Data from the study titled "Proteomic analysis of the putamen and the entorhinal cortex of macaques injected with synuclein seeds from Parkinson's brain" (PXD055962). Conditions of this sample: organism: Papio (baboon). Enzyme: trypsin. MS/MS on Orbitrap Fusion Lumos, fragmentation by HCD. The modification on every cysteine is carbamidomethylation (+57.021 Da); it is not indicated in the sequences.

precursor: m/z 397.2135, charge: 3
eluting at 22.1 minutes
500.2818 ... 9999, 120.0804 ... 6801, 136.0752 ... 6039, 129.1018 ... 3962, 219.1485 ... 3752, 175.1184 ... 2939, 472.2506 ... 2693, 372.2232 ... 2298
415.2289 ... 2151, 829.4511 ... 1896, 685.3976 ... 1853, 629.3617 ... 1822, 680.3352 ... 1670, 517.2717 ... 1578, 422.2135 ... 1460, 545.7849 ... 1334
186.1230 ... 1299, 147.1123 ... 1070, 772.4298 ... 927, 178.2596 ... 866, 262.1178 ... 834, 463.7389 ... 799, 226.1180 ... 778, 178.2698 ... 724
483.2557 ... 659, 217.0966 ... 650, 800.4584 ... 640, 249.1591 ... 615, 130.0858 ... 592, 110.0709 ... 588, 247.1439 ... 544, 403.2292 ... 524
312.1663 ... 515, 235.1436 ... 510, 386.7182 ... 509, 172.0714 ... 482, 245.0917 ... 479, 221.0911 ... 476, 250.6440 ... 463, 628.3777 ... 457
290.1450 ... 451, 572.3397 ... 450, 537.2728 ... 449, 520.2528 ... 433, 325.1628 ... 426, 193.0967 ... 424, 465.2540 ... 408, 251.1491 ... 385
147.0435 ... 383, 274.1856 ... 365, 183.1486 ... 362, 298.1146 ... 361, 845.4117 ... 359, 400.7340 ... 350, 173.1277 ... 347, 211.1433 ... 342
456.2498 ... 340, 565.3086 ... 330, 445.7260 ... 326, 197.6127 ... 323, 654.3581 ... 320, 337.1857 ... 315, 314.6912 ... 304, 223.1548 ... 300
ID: VFNGSGKPIDR (99%)
Mods: none
Formula: C52H84N16O16
Monoisotopic mass: 1188.6251 Da
Precursor mass error: -5.4 ppm
Matched intensity: 56%
Bond coverage: 10 of 10
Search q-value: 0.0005
Order taken from the database: none
Matched peaks:
120.0804 imm(F)
172.0714 internal NG
175.1184 y1
183.1486 internal PI-CO
186.1230 internal GK
211.1433 internal PI
219.1485 a2
247.1439 b2
250.6440 y4(2+)
262.1178 internal FN
290.1450 y2
314.6912 y5(2+)
386.7182 y7(2+)
403.2292 y3
415.2289 y8(2+)
463.7389 y9-NH3(2+)
472.2506 y9(2+)
483.2557 y4-NH3
500.2818 y4
537.2728 y10-NH3(2+)
545.7849 y10(2+)
628.3777 y5
685.3976 y6
772.4298 y7
829.4511 y8